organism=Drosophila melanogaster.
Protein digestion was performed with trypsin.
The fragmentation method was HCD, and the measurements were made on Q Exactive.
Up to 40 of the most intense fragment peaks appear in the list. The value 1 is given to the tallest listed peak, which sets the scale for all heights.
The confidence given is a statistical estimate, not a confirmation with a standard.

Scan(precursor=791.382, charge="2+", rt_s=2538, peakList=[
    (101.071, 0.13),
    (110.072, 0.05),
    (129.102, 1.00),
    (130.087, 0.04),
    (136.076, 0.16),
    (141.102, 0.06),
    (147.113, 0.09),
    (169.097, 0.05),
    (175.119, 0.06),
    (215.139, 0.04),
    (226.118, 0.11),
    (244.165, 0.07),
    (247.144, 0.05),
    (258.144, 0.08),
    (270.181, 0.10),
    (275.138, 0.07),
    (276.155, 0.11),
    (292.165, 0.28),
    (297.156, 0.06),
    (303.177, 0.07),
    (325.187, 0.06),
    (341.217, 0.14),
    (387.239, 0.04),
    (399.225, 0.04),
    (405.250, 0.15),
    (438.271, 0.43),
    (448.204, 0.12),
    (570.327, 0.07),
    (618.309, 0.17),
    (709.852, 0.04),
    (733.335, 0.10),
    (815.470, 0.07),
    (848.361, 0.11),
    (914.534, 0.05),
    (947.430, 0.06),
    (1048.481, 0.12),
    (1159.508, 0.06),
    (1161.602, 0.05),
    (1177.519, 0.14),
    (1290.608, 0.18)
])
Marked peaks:
147.113  y1 +K
276.155  y2 +E
448.204  y4 +GD
618.309  y6 +GL
733.335  y7 +D
848.361  y8 +D
947.430  y9 +V
1048.481  y10 +T
1177.519  y11 +E
1290.608  y12 +I
709.852  y13 2+ +K
292.165  b2 +YK
405.250  b3 +I
129.102  y1-H2O
130.087  y1-NH3
258.144  y2-H2O
1159.508  y11-H2O
275.138  b2-NH3
387.239  b3-H2O
136.076  Y immonium
Leading candidate: YKIETVDDGLGDEK (99%)
Molecular formula: C68H108N16O27 | Calculated monoisotopic mass: 1580.7570 Da | Share of listed intensity explained: 64% | Measured neutral mass: 1580.749 Da